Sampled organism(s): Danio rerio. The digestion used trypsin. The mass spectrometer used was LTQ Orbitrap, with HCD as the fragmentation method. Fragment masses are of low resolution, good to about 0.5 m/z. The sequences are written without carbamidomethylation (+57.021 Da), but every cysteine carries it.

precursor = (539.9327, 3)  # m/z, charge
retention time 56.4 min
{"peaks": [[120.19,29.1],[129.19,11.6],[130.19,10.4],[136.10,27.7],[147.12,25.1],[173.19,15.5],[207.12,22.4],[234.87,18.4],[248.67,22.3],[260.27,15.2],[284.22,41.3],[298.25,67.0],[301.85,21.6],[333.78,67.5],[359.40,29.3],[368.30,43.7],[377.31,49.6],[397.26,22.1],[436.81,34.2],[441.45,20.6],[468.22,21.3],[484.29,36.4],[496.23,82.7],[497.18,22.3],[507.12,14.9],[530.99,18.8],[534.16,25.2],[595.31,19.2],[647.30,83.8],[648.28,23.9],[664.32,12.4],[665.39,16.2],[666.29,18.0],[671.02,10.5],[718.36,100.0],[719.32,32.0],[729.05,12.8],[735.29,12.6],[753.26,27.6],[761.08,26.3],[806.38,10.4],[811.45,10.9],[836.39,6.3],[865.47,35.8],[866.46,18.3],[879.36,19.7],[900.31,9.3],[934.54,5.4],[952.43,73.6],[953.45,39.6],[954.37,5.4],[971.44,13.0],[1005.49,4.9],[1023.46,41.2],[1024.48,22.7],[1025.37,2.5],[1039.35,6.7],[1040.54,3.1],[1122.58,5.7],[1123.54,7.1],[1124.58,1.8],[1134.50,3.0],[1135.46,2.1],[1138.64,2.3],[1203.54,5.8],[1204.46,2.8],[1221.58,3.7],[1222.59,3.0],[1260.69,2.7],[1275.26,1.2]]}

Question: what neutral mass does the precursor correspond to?
The m/z less the proton mass (1.00728), all multiplied by 3, is 1616.776 Da.

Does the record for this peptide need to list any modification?
Yes. The peptide carries the following: oxidation on M3.

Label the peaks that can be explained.
imm F = 120.19, y1-H2O = 129.19, imm Y = 136.10, y1 = 147.12, b4++ = 248.67, y2 = 260.27, b5++ = 298.25, b6++ = 333.78, b7-H2O++ = 368.30, b7++ = 377.31, y3 = 397.26, y4 = 484.29, b4 = 496.23, b4 M+1 = 497.18, prec-H2O+++ = 534.16, b5 = 595.31, y5 = 647.30, b6 = 666.29, b12-H2O++ = 671.02, y6 = 718.36, y6 M+1 = 719.32, b7-H2O = 735.29, b7 = 753.26, y13++ = 761.08, y7 = 865.47, y7 M+1 = 866.46, b8 = 900.31, y8-H2O = 934.54, y8 = 952.43, y8 M+1 = 953.45, b9 = 971.44, y9-H2O = 1005.49, y9 = 1023.46, y9 M+1 = 1024.48, y10 = 1122.58, b10 = 1134.50, b10 M+1 = 1135.46, b11-H2O = 1203.54, b11 = 1221.58, b11 M+1 = 1222.59

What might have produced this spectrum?
PNM[Oxidation]HVASFAYSHIK
Confidence: probable, 95%
Lower-ranked matches: none

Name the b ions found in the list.
b4, b5, b6, b7, b8, b9, b10 and b11.

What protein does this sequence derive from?
Vitellogenin 6 precursor (vtg6, A0A8M1NG90), residues 590 to 603 (not unique: other genes encoding it, 4).

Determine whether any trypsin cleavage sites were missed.
There are none.